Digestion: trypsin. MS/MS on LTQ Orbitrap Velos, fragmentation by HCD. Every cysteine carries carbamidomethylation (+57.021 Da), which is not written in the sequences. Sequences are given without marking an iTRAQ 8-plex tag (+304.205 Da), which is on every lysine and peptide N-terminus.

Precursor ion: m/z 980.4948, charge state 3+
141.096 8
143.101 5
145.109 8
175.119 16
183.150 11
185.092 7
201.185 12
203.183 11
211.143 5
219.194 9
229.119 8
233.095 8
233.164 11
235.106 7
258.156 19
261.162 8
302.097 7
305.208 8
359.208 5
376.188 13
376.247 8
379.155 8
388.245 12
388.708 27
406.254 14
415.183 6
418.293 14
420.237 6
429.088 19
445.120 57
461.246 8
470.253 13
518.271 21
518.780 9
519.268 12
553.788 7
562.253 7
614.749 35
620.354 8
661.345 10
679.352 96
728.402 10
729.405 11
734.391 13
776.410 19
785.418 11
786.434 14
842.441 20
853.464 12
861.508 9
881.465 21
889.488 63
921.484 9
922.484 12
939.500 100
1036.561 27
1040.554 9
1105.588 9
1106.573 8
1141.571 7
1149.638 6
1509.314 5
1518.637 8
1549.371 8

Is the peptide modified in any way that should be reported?
None to report.

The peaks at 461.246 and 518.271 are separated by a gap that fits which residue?
A difference of 57.025 is observed; it matches glycine (G), residue mass 57.021.

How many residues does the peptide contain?
Peptide length = 26 residues.

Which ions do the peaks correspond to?
175.119 → y1
183.150 → internal PI-CO
211.143 → internal PI
229.119 → internal ID
233.164 → internal IF-CO
258.156 → y2-H2O
261.162 → internal IF
302.097 → internal DAD
305.208 → tag ion
376.188 → internal FID
406.254 → b1
415.183 → internal IDAD
461.246 → y4
470.253 → y10²⁺
518.271 → y5
519.268 → y5 M+1
661.345 → b4-H2O
679.352 → b4
728.402 → y7
776.410 → b5
785.418 → y8
842.441 → y9
889.488 → b6
921.484 → y10-H2O
922.484 → y10-NH3
939.500 → y10
1036.561 → b7
1040.554 → y11
1141.571 → y12
1149.638 → b8

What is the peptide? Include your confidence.
TGTDPIFIDADFNSTTPGGPIGGQTR (prob. 99%)

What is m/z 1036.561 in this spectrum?
That peak, m/z 1036.561, is b7: the first 7 residues (TGTDPIF), charge 1+.

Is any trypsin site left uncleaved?
Zero.